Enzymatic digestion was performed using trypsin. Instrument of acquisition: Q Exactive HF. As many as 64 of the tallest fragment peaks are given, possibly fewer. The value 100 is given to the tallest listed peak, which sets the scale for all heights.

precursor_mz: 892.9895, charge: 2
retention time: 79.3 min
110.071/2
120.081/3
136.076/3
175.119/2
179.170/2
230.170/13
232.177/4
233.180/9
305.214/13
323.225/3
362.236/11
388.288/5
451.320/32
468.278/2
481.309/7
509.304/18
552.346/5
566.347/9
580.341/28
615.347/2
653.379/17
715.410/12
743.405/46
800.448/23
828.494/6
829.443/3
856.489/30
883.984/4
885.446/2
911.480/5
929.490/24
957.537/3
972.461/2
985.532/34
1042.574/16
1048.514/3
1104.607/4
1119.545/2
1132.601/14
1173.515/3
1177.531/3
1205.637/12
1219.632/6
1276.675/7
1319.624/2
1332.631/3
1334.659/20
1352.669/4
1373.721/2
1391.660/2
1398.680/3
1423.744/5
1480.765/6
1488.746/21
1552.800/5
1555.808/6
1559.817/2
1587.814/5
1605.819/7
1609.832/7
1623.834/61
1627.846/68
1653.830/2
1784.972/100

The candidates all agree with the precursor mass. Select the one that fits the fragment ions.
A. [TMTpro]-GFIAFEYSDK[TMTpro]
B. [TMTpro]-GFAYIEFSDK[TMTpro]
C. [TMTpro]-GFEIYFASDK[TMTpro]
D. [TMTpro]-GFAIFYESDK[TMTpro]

B, sequence [TMTpro]-GFAYIEFSDK[TMTpro]. The matched b and y ions number 10 for A, 18 for B, 10 for C and 12 for D.

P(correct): 0.99
Peak assignments:
| m/z | ion |
|---|---|
| 451.320 | y1 |
| 566.347 | y2 |
| 653.379 | y3 |
| 800.448 | y4 |
| 929.490 | y5 |
| 1042.574 | y6 |
| 1205.637 | y7 |
| 1276.675 | y8 |
| 1423.744 | y9 |
| 362.236 | b1 |
| 509.304 | b2 |
| 580.341 | b3 |
| 743.405 | b4 |
| 856.489 | b5 |
| 985.532 | b6 |
| 1132.601 | b7 |
| 1219.632 | b8 |
| 1334.659 | b9 |
| 911.480 | y5-18 |
| 481.309 | a2 |
| 552.346 | a3 |
| 715.410 | a4 |
| 828.494 | a5 |
| 957.537 | a6 |
| 1104.607 | a7 |
| 883.984 | parent-18^2 |
| 1784.972 | parent |
| 120.081 | immonium F |
| 136.076 | immonium Y |
| 305.214 | tag ion |